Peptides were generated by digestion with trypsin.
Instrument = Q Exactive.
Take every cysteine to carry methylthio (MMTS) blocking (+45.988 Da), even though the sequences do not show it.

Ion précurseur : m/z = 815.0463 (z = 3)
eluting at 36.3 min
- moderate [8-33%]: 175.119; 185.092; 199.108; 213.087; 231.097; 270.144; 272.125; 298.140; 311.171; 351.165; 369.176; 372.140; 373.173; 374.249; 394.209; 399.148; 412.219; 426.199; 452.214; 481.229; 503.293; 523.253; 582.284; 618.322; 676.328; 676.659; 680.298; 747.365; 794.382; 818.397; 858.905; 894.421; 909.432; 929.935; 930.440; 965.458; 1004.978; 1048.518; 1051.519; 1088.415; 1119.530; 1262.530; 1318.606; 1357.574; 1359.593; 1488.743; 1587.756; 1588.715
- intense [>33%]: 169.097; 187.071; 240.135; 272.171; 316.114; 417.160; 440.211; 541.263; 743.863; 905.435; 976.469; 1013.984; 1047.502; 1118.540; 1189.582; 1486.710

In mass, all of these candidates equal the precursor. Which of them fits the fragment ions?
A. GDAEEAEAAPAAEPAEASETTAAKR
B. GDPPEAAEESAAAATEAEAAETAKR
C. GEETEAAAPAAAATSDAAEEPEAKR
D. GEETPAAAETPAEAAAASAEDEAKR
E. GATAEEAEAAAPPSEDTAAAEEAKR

Option D: GEETPAAAETPAEAAAASAEDEAKR. The number of matched b and y ions is 2 for A, 2 for B, 9 for C, 24 for D and 3 for E.

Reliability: 0.99
What each peak is: 175.119 -> y_1, 374.249 -> y_3, 503.293 -> y_4, 618.322 -> y_5, 747.365 -> y_6, 818.397 -> y_7, 905.435 -> y_8, 976.469 -> y_9, 1047.502 -> y_10, 1118.540 -> y_11, 1189.582 -> y_12, 1318.606 -> y_13, 1486.710 -> y_15, 743.863 -> y_15^2+, 1587.756 -> y_16, 794.382 -> y_16^2+, 858.905 -> y_17^2+, 894.421 -> y_18^2+, 929.935 -> y_19^2+, 965.458 -> y_20^2+, 1013.984 -> y_21^2+, 187.071 -> b_2, 316.114 -> b_3, 417.160 -> b_4, 1004.978 -> y_21-H2O^2+, 399.148 -> b_4-H2O, 169.097 -> internal PA, 199.108 -> internal TP, 213.087 -> internal ET-H2O, 231.097 -> internal ET, 240.135 -> internal PAA, 270.144 -> internal TPA, 272.125 -> internal AAE, 298.140 -> internal PAE, 311.171 -> internal PAAA, 369.176 -> internal PAEA, 373.173 -> internal AAET, 440.211 -> internal PAAAE, 541.263 -> internal PAAAET, 930.440 -> y_19^2+ 13C